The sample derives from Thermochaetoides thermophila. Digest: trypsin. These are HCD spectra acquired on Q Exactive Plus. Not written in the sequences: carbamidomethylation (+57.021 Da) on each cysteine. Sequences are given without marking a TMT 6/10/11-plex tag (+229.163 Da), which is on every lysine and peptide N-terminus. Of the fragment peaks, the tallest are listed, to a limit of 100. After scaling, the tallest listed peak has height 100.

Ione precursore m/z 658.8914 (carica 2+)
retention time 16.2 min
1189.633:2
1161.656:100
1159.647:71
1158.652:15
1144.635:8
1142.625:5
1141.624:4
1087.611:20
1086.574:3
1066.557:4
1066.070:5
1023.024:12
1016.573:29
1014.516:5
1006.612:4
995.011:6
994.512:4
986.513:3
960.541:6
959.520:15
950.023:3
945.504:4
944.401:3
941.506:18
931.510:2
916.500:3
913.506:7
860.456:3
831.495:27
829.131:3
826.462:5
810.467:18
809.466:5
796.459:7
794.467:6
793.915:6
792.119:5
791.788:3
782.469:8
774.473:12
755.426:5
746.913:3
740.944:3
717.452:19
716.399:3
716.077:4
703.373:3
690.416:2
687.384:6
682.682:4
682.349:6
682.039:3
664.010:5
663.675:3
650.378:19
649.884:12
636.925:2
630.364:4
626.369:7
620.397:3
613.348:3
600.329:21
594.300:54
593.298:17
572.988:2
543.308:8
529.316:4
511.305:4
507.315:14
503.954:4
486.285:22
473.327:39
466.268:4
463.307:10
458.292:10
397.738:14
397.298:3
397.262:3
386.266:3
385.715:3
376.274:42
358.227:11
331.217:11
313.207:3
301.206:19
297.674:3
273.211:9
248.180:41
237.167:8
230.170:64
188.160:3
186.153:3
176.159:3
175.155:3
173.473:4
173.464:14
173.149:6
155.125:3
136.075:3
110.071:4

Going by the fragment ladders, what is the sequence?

The precursor's neutral mass is 1315.768 Da, given m/z 658.8914 and charge 2+.

y series, read from the C-terminus, beginning at water plus a proton (19.018):
y1 376.274: +357.256 = K(+229.16)
y2 507.315: +131.041 = M
y3 620.397: +113.082 = L/I
y4 717.452: +97.055 = P
y5 774.473: +57.021 = G
y6 831.495: +57.022 = G
y8 1016.573: +185.078 = a gap (could be A + N, or G + Q, in either order)
From: last y ion; to: whole peptide (MH+); difference: 300.20 = A with the terminal +229.16

b ions read from the N-terminal end; the starting point is a proton (1.007):
b1 301.206: +300.199 = A with the terminal +229.16
b2 358.227: +57.021 = G
b3 486.285: +128.058 = Q
b4 543.308: +57.023 = G
b5 600.329: +57.021 = G
b7 810.467: +210.138 = a gap (could be L/I + P, in either order)
b8 941.506: +131.039 = M
Last b ion to MH+ minus water: 357.26 = K(+229.16)

For the matched peptide, AGQGGPLMK, the calculated mass is 1315.769 Da. The steps do not tell L from I, so the letters chosen there are not shown by the ladders.

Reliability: secure, 99%
Fragment assignments: cleaved tag at 230.170, a1 at 273.211, b1 at 301.206, b2 at 358.227, y1 at 376.274, a3 at 458.292, b3 at 486.285, y2 at 507.315, b4 at 543.308, b5 at 600.329, y3 at 620.397, prec-H2O++ at 649.884, prec-NH3++ at 650.378, y4 at 717.452, y5 at 774.473, a7 at 782.469, b7 at 810.467, y6 at 831.495, a8 at 913.506, b8 at 941.506, y8 at 1016.573